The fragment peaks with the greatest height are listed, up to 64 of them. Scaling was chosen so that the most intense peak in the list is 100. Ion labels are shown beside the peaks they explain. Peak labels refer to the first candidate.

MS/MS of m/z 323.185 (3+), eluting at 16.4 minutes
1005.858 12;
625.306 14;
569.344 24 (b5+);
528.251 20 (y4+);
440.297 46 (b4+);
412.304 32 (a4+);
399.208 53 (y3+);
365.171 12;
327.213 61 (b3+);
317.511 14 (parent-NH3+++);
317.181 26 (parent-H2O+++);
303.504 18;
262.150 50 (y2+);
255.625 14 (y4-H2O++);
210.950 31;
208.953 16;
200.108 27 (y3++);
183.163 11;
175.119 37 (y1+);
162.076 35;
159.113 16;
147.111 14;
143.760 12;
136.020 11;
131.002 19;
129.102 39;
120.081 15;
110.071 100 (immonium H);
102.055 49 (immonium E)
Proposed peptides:
- RGLLEHSR - 0.99
Molecular formula: C40H70N16O12
Theoretical neutral mass: 966.5359 Da
Explained intensity: 67%
Cleavages seen: 5 of 7
Neutral mass: 966.533 Da

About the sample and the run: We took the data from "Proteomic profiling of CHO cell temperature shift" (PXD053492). Organism(s): Cricetulus griseus. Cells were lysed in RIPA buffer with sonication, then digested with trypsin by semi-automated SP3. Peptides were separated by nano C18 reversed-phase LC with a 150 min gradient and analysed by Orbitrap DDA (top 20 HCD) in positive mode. Experimental condition: strain: CHO-K1 (monoclonal antibody producing); material: cells; medium: SFM-II; treatment: temperature shift to 31 °C. The proteins were cleaved with trypsin. Spectra from Orbitrap Eclipse, fragmentation method HCD.